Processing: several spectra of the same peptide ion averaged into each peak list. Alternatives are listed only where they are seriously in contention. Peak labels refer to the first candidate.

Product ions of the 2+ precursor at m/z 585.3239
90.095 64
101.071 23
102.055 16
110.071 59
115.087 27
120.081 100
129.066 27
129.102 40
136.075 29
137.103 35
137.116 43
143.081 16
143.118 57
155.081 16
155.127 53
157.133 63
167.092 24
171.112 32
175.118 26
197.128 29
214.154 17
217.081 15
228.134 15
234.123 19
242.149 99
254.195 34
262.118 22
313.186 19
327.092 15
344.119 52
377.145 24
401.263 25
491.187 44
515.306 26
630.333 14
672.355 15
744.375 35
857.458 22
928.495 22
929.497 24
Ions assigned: a2 101.07, imm. F 120.08, b2 129.07, y1-18 137.12, y1 155.13, a3 214.15, b3 242.15, y2 254.20, b4 313.19, int NDN 344.12, int DNF 377.15, y3 401.26, int NDNF 491.19, y4 515.31, y5 630.33, y6 744.38, y7 857.46, y8 928.50, y8 isotope 929.50
Possible identities:
- AGIALNDNFVK[Label:13C(6)15N(2)] (near certain, 99%)
Modifications: a heavy SILAC label on K11
Molecular formula: C46[13C]6H84N12[15N]2O16
Theoretical neutral mass: 1168.6332 Da
Order not fixed by the main ion series: A1-G2

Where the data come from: This one is from Escherichia coli. Fragmentation by HCD.